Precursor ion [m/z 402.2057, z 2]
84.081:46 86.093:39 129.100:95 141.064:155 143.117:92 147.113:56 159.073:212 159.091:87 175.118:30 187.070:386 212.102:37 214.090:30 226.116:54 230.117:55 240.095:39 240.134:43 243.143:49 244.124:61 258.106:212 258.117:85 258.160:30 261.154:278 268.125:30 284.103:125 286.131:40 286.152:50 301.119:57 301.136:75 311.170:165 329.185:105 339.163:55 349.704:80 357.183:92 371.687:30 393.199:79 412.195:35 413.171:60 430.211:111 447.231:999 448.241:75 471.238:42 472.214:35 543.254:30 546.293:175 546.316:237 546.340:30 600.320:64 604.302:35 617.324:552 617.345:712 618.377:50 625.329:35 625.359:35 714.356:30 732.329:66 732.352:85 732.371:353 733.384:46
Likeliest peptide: ADAVWNK
ID confidence: 0.99
Molecular formula: C36H54N10O11
Bonds covered: 6 of 6
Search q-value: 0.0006
Source protein: Leucine-rich PPR motif-containing protein, mitochondrial (LRPPRC, P42704)
Taxon: Homo sapiens
Precursor neutral mass: 802.397 Da
Stretches of unproven order: none
Peak labels: y3 at 447.23 | y5 at 617.35 | b2 at 187.07 | y6 at 732.37 | y2 at 261.15 | a2 at 159.07 | b3 at 258.11 | y4 at 546.29 | y3-NH3 at 430.21 | y1-H2O at 129.10 | b4 at 357.18 | W immonium at 159.09 | precursor-H2O^2 at 393.20 | y5-NH3 at 600.32 | y1 at 147.11 | a3 at 230.12 | b4-H2O at 339.16 | int. VW at 286.15 | y2-H2O at 243.14 | K-NH3 immonium at 84.08 | b3-H2O at 240.10 | int. DAVW at 472.21 | y6-H2O at 714.36 | int. VW-CO at 258.16 | b5 at 543.25

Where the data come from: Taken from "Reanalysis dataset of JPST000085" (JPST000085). Organism(s): Homo sapiens. iPSC (585A1) protein digest analysed without prefractionation on a 2-m monolithic silica C18 capillary column, TripleTOF 5600; searched with ProteinPilot, X!Tandem and Comet against UniProt/Swiss-Prot human, 1% FDR. Sample details: strain: 585A1 induced pluripotent stem cell line; material: cells. The proteins underwent trypsin digestion. What were the spectra measured on? TripleTOF 5600.